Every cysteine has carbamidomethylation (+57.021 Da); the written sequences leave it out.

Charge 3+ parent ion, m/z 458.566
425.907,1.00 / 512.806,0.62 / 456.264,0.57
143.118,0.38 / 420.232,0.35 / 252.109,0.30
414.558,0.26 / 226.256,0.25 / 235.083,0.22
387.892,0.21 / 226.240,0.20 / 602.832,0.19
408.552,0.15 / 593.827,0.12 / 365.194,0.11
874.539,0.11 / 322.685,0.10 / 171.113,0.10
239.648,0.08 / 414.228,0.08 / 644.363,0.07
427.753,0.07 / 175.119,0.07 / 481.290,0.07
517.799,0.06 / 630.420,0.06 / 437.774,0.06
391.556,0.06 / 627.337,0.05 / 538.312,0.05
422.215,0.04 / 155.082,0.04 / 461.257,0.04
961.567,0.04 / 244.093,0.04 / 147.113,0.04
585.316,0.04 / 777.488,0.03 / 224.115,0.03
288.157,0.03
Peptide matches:
- NHLGPLPS(+79.97)FRR (confidence 99%)
Modifications: phosphorylation on S8
Matched intensity: 60%
Backbone bonds with an ion: 5 of 10
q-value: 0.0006
Measured neutral mass: 1372.676 Da
Order not fixed by the main ion series: N1-H2, P5-S8, F9-R10
Matched peaks:
175.119 → y1
239.648 → y3²⁺
252.109 → b2
365.194 → b3
422.215 → b4
461.257 → y3-NH3
644.363 → y5-H3PO4
322.685 → y5-H3PO4²⁺
427.753 → y7-H3PO4²⁺
456.264 → y8-H3PO4²⁺
512.806 → y9-H3PO4²⁺
235.083 → b2-NH3
224.115 → a2
425.907 → prec-H3PO4³⁺
143.118 → LG-CO internal
155.082 → GP internal
171.113 → LG internal

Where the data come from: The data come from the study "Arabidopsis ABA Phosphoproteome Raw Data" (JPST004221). Organism of origin: Arabidopsis thaliana. Experimental condition: strain: Col-0; genotype: wild type; material: root; treatment: abscisic acid (ABA); dose: 50 µM; time: 0 min; extract: phosphopeptide enrichment (HAMMOC). Proteins were digested with trypsin. Instrument: Q Exactive, HCD.